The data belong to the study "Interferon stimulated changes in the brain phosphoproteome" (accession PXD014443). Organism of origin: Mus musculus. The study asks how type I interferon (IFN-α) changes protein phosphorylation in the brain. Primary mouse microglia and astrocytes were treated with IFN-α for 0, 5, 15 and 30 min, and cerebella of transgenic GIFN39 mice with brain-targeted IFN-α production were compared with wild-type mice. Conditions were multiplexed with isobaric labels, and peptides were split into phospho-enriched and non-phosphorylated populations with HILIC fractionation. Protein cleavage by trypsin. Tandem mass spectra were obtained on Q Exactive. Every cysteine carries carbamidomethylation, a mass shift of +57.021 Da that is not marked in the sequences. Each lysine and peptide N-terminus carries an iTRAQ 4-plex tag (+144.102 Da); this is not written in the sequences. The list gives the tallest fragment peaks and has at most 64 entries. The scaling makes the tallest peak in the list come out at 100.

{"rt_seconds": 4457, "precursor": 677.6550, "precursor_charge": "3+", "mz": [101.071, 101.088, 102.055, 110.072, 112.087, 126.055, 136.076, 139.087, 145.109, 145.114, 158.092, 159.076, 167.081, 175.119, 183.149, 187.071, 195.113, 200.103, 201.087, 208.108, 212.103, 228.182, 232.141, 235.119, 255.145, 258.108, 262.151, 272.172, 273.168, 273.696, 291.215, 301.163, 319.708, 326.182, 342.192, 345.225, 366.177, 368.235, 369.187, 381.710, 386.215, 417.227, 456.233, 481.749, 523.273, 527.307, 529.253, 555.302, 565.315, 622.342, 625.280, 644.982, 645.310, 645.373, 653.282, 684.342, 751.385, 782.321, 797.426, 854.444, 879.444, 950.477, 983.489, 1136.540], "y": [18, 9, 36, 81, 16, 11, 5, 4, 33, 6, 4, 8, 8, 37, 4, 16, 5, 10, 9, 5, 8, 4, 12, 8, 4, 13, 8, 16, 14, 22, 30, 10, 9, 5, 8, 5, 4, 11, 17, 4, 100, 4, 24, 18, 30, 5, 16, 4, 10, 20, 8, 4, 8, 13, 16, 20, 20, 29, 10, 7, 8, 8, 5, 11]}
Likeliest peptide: QS[+79.9663]NVELGEAQEVHPGGR, 0.99
Molecular formula: C78[13C]3H132N26[15N]O32P; Calculated mass: 2029.9340 Da; Share of listed intensity explained: 72%; Cleavages seen: 12 of 16; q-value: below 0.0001; Species: Mus musculus; Observed mass: 2029.943 Da
Fragment assignments: 175.119 -> y1, 232.141 -> y2, 386.215 -> y4, 523.273 -> y5, 622.342 -> y6, 751.385 -> y7, 879.444 -> y8, 950.477 -> y9, 1136.540 -> y11, 273.168 -> b1, 653.282 -> b4, 782.321 -> b5, 158.092 -> y1-NH3, 369.187 -> y4-NH3, 342.192 -> b2-H3PO4, 456.233 -> b3-H3PO4, 555.302 -> b4-H3PO4, 684.342 -> b5-H3PO4, 797.426 -> b6-H3PO4, 854.444 -> b7-H3PO4, 983.489 -> b8-H3PO4, 625.280 -> a4, 159.076 -> int GE-CO, 187.071 -> int GE, 200.103 -> int AQ, 201.087 -> int EA, 212.103 -> int PGG, 235.119 -> int HP, 258.108 -> int QE, 366.177 -> int EVH, 101.071 -> imm Q, 102.055 -> imm E, 110.072 -> imm H, 112.087 -> imm R-NH3, 145.109 -> tag ion